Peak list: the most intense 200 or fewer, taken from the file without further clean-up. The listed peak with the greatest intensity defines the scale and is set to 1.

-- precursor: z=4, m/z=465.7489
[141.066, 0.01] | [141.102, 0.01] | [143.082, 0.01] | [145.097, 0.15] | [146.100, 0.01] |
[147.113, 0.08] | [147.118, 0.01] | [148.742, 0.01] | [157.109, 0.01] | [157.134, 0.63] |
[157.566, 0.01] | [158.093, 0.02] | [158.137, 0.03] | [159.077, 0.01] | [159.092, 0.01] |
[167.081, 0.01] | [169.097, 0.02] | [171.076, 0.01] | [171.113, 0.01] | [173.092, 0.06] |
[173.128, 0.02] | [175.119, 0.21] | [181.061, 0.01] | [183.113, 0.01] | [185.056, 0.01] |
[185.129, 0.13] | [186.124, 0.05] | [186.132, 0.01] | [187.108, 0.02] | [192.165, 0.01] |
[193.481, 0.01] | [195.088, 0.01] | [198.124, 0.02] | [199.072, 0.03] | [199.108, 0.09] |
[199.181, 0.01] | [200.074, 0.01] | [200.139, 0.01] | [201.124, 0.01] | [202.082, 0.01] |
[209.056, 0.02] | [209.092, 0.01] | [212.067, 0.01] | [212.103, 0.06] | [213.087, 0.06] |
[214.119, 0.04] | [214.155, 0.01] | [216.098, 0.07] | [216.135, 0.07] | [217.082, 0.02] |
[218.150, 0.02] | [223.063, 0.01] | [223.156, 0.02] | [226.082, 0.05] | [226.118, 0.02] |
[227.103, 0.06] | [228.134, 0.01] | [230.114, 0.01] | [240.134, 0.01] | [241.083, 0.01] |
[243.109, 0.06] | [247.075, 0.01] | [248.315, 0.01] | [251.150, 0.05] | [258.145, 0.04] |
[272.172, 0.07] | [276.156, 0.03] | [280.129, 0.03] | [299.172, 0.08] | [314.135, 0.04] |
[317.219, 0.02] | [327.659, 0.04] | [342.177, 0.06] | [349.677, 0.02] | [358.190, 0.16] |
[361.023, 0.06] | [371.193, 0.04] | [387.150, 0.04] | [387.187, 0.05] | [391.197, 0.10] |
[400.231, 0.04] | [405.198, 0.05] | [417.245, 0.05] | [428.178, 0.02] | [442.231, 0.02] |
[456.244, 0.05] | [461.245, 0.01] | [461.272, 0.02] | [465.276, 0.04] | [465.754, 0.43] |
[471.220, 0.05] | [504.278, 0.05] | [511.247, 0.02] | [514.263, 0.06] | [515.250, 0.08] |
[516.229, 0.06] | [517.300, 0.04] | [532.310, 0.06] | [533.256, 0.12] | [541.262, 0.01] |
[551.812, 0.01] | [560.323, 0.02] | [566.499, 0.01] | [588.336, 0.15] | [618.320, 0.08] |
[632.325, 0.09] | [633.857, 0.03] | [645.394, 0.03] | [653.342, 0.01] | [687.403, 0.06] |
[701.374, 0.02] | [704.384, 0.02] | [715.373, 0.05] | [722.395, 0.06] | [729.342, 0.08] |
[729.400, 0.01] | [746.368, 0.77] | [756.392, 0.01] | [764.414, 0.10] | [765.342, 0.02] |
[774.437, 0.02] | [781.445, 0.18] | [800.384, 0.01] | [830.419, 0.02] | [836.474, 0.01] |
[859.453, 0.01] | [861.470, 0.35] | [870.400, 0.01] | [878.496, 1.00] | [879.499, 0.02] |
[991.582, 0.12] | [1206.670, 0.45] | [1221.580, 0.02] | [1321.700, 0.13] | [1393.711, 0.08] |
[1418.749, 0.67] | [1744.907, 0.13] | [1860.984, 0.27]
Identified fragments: 878.496 y7+, 1418.749 y12+, 1206.670 y10+, 861.470 y7-NH3+, 175.119 y1+, 781.445 y6+, 1321.700 y11+, 1744.907 y15-H2O+, 991.582 y8+, 764.414 y6-NH3+, 199.108 a2+, 216.135 int. SK, 216.098 int. SQ, 227.103 b2+, 213.087 int. PD, 400.231 y3+, 314.135 b3+, 327.659 b6++, 199.072 int. ES-H2O, 560.323 y9++, 442.231 b4+, 428.178 int. PDSQ, 704.384 int. PPQRPQ, 226.118 int. PQ, 198.124 int. PQ-CO, 217.082 int. ES, 879.499 y7+ iso1, 158.093 y1-NH3+, 541.262 int. PDSQI, 551.812 y9-NH3++, 209.092 b2-H2O+, 157.109 y1-H2O+, 461.245 prec-H2O++++, 200.074 int. ES-H2O iso1
Candidate: PESKPDSQIPPQRPQR 0.99
Elemental formula: C79H130N26O26; Theoretical neutral mass: 1858.9650 Da; Cleavages seen: 11 of 15; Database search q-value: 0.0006; Protein match: Ras GTPase-activating protein-binding protein 1 (G3bp1, P97855); Protein positions: 282-297; Taxon: Mus musculus; Residues the ladder does not order: P1-E2, P11-R13, P14-Q15

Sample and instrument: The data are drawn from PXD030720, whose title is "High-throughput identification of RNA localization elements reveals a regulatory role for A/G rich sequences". The sample was taken from Mus musculus. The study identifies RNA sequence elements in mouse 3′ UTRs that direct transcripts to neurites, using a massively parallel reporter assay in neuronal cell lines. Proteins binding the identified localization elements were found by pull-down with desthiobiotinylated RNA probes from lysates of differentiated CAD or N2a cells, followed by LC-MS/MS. Sample conditions: material: RNA pull-down eluate from differentiated neuronal cell lysate; extract: desthiobiotinylated RNA affinity purification. The protease here was trypsin. Analysis was carried out on Q Exactive HF. These are deconvoluted peaks, so an ion of higher charge, the precursor included, can appear at its 1+ m/z.